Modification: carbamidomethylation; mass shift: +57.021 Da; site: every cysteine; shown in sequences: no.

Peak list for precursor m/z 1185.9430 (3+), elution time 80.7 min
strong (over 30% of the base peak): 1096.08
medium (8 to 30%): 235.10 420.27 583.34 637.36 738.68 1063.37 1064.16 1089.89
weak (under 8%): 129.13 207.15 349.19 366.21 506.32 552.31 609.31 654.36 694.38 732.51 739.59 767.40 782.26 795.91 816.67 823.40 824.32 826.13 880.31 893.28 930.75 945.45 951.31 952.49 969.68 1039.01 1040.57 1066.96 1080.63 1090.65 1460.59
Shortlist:
- AALPHM[+15.9949]GEGASIINTTSINADKPNQQLLAYATTK, 0.85
Modified residues: oxidation on M6
Elemental formula: C153H251N43O52S
Calculated monoisotopic mass: 3554.8039 Da
Precursor mass error: +0.9 ppm
Intensity explained: 67%
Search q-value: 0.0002
Measured neutral mass: 3554.807 Da
Assignments: y3 = 349.19; y4 = 420.27; y5 = 583.34; y6 = 654.36; y7 = 767.40; y13++ = 738.68; y14++ = 795.91; y19++ = 1039.01; y20++ = 1089.89; b6 = 637.36; b7 = 694.38; b8 = 823.40; b9 = 880.31; b10 = 951.31; y1-H2O = 129.13; y20-H2O++ = 1080.63; b22-H2O++ = 1096.08; a6 = 609.31; b8 isotope = 824.32

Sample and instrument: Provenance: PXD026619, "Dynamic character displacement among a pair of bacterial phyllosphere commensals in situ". The study's record names Rhizobium sp. Leaf68 and Sphingomonas sp. Leaf257. Cell pellets lysed in urea with sonication, reduced, alkylated, trypsin digested, C18 desalted; analysed by nanoUPLC on Orbitrap Fusion Tribrid, 3% ACN/0.1% FA resolubilization. Enzyme used for proteolysis: trypsin. Setup: Orbitrap Fusion, HCD. MS2 resolution: low (0.5 m/z tolerance).